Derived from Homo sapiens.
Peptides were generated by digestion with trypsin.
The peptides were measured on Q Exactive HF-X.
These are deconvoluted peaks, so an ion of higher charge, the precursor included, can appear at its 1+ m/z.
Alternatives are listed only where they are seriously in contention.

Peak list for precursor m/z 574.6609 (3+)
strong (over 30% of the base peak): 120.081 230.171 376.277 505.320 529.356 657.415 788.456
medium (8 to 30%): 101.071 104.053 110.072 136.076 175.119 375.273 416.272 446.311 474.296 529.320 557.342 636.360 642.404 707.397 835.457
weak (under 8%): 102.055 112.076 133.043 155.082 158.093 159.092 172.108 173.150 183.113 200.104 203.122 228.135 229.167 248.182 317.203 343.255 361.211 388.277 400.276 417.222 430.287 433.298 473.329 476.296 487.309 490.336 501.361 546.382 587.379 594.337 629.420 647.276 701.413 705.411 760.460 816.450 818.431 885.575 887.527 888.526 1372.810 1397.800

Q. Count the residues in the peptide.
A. Number of residues: 11.

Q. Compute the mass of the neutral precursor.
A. 1720.961 Da, obtained as 3 × (m/z − 1.00728).

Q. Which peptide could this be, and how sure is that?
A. (+229.16)-SVLQMVQAMEK(+229.16)
Est. probability: 99%
Alternative assignments: none

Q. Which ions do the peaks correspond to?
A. 376.277 y1 +K(+229.16) | 505.320 y2 +E | 636.360 y3 +M | 707.397 y4 +A | 835.457 y5 +Q | 317.203 b1 +(+229.16)-S | 416.272 b2 +V | 529.356 b3 +L | 657.415 b4 +Q | 788.456 b5 +M | 887.527 b6 +V | 487.309 y2-H2O | 818.431 y5-NH3 | 388.277 a2 | 501.361 a3 | 629.420 a4 | 760.460 a5 | 172.108 internal QA-CO | 200.104 internal QA | 228.135 internal VQ | 101.071 immonium Q | 102.055 immonium E | 104.053 immonium M | 230.171 whole tag

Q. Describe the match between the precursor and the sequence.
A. Calculated m/z: 574.6613; error: -0.7 ppm.

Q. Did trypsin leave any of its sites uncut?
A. The peptide contains none.

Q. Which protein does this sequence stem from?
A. UDP-glucose 4-epimerase (GALE, Q14376), residues 276 to 286.

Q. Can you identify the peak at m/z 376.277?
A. Ion y1 is the peak at m/z 376.277: the last residue (K), charge 1+.